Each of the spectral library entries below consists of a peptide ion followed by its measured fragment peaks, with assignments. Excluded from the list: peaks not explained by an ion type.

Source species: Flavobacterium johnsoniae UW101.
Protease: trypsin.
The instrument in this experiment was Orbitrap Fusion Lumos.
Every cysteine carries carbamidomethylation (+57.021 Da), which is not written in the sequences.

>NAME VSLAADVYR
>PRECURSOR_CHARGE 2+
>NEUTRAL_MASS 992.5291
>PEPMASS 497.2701
894.467 | 55.9 = y8; 807.431 | 48.3 = y7; 694.350 | 100.0 = y6; 623.314 | 75.5 = y5; 437.250 | 47.8 = y3
282.181 | 28.5 = b3-H2O; 187.107 | 29.0 = b2; 185.127 | 16.9 = internal-LA; 175.118 | 21.2 = y1; 159.112 | 24.1 = a2
136.075 | 32.0 = Imm-Y
//
How sure: very strong

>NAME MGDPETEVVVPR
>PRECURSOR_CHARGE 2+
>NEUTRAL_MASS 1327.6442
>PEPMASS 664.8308
1197.607 | 22.0 = y11; 1141.598 | 6.2 = y10+i; 1140.594 | 6.1 = y10; 1025.562 | 82.8 = y9; 928.509 | 36.1 = y8
910.500 | 10.3 = y8-H2O; 859.349 | 6.0 = b8; 799.467 | 100.0 = y7; 781.456 | 3.5 = y7-H2O; 698.419 | 43.7 = y6
655.329 | 6.3 = internal-PETEVV; 569.377 | 39.6 = y5; 556.262 | 7.4 = internal-PETEV; 513.285 | 38.8 = y9^2; 504.280 | 32.6 = y9-H2O^2
470.308 | 38.8 = y4; 457.191 | 8.6 = internal-PETE; 401.147 | 4.6 = b4; 371.240 | 26.5 = y3; 328.150 | 10.7 = internal-PET
310.141 | 3.4 = internal-PET-H2O; 304.096 | 25.8 = b3; 272.172 | 40.4 = y2; 255.145 | 4.9 = y2-NH3; 231.097 | 6.1 = internal-ET
227.102 | 30.8 = internal-PE; 213.087 | 5.9 = internal-DP; 199.107 | 17.3 = internal-PE-CO; 189.070 | 6.6 = b2; 185.092 | 4.8 = internal-DP-CO
175.118 | 11.5 = y1
//
How sure: very strong

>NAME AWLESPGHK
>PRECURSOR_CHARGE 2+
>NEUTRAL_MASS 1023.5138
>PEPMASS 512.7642
767.404 | 100.0 = y7; 749.394 | 10.7 = y7-H2O; 654.321 | 36.8 = y6; 636.310 | 17.8 = y6-H2O; 525.278 | 34.4 = y5
507.268 | 4.9 = y5-H2O; 477.247 | 2.2 = y8^2; 468.733 | 4.7 = y8-NH3^2; 438.246 | 41.7 = y4; 420.236 | 4.7 = y4-H2O
379.172 | 4.1 = internal-SPGH; 371.208 | 3.7 = b3; 341.194 | 4.9 = y3; 300.171 | 2.6 = internal-WL; 292.141 | 5.5 = internal-PGH
284.172 | 9.7 = y2; 272.176 | 6.3 = internal-WL-CO; 266.161 | 5.0 = y2-H2O; 258.124 | 74.6 = b2; 243.134 | 4.2 = internal-LE
230.129 | 49.0 = a2; 215.139 | 3.5 = internal-LE-CO; 159.092 | 6.9 = Imm-W; 147.113 | 7.8 = y1; 130.086 | 3.3 = y1-NH3
129.102 | 10.4 = y1-H2O; 110.071 | 9.7 = Imm-H
//
How sure: very strong

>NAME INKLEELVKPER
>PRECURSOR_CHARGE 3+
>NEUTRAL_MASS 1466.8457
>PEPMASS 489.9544
1112.622 | 46.5 = y9; 999.547 | 87.3 = y8; 870.500 | 58.5 = y7; 677.884 | 37.3 = y11^2; 628.376 | 76.8 = y5
620.865 | 58.8 = y10^2; 556.819 | 68.8 = y9^2; 529.309 | 75.1 = y4; 500.275 | 37.0 = y8^2; 452.596 | 29.4 = y11^3+i
452.260 | 28.9 = y11^3; 414.245 | 21.9 = y10^3; 401.214 | 100.0 = y3; 371.230 | 24.1 = y6^2; 356.229 | 25.2 = b3
228.133 | 21.0 = b2; 175.118 | 47.8 = y1
//
How sure: very strong

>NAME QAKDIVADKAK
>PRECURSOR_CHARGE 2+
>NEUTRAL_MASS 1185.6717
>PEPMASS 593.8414
987.582 | 22.1 = y9; 859.486 | 27.9 = y8; 823.433 | 11.6 = b8-H2O; 744.458 | 10.4 = y7; 631.376 | 21.8 = y6
585.334 | 100.0 = prec-NH3^2; 584.837 | 95.7 = prec-H2O^2; 532.308 | 21.0 = y5; 511.784 | 14.5 = b10-H2O^2; 494.296 | 18.0 = y9^2
426.198 | 32.0 = b4-NH3; 346.243 | 16.3 = y3; 310.186 | 8.5 = b3-H2O; 218.150 | 19.3 = y2; 200.139 | 11.9 = y2-H2O
182.092 | 11.9 = b2-H2O; 147.112 | 12.5 = y1; 129.102 | 72.2 = y1-H2O
//
How sure: very strong